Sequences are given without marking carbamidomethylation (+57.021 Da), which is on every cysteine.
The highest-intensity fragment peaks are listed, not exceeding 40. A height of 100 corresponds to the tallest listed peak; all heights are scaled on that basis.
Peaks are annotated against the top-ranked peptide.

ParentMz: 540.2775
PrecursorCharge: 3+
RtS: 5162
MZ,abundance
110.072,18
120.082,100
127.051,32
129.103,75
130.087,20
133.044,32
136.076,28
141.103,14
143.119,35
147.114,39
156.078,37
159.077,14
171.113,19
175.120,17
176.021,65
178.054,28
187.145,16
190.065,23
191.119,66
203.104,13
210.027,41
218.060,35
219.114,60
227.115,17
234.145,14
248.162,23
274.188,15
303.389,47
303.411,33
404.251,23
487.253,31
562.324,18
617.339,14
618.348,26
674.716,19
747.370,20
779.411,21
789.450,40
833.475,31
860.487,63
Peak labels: y(1)-H2O (129.103), y(1)-NH3 (130.087), a(1) (133.044), y(1) (147.114), a(2) (190.065), b(2) (218.060), y(2) (248.162), y(4) (404.251), y(12)^2 (617.339), y(6) (618.348), y(8) (833.475)
Assignment: CGPASEALSKVDGVTK
Confidence: 0.90
Mods: only the fixed ones
Formula: C67H115N19O25S
Explained intensity: 27%
Bond coverage: 7 of 15
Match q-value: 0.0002
Precursor neutral mass: 1617.811 Da
Order not fixed by the main ion series: C1-G2, P3-A4, S5-L8, S9-K10, V11-D12, G13-V14

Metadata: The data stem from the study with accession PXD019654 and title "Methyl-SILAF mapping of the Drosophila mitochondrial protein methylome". Organism of origin: Drosophila melanogaster. Protease used: trypsin. Dissociation method: HCD.